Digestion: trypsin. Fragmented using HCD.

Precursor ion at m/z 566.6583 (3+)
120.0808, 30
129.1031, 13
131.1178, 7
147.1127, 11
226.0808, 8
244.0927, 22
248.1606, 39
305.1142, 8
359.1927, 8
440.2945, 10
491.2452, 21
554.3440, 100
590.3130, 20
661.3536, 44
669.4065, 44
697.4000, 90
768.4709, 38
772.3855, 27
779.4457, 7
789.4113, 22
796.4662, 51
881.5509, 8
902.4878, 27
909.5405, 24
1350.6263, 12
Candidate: RGLLNE[Methyl]VLQAVNETK
Chance of being right: 0.90
Not ruled out: none in contention
PTMs: methylation on E6; Calculated mass: 1696.9472 Da; Mass error: +3.5 ppm; Matched intensity: 92%; Backbone bonds with an ion: 10 of 14; Protein: GTP pyrophosphokinase (relA, O54408)
Fragment ions:
129.1031  y1-H2O
147.1127  y1
226.0808  internal NE-H2O
244.0927  internal NE
248.1606  y2
359.1927  y3-H2O
440.2945  b4
491.2452  y4
554.3440  b5
590.3130  y5
661.3536  y6
669.4065  a6
697.4000  b6
768.4709  a7
772.3855  y7-NH3
779.4457  b7-NH3
789.4113  y7
796.4662  b7
881.5509  a8
902.4878  y8
909.5405  b8